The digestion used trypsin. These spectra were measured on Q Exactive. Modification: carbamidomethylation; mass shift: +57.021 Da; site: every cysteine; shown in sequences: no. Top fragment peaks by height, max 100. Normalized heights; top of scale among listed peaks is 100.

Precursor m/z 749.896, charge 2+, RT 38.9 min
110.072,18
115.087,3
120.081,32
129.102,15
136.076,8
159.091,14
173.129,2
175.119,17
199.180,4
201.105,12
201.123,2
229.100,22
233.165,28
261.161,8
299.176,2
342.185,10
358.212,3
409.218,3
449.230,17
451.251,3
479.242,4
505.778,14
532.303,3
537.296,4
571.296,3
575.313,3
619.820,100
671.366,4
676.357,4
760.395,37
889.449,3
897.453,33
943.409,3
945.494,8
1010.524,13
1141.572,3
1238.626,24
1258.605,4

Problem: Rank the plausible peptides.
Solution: FLPMLHGQLGTER (99%)

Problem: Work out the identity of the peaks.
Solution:
* 110.072 = imm(H)
* 120.081 = imm(F)
* 175.119 = y1
* 201.105 = int(PM-CO)
* 229.100 = int(PM)
* 233.165 = a2
* 261.161 = b2
* 342.185 = int(LPM)
* 358.212 = b3
* 449.230 = y8++
* 479.242 = int(PMLH)
* 505.778 = y9++
* 571.296 = y10++
* 575.313 = y5
* 619.820 = y11++
* 676.357 = y12++
* 760.395 = y7
* 897.453 = y8
* 1010.524 = y9
* 1141.572 = y10
* 1238.626 = y11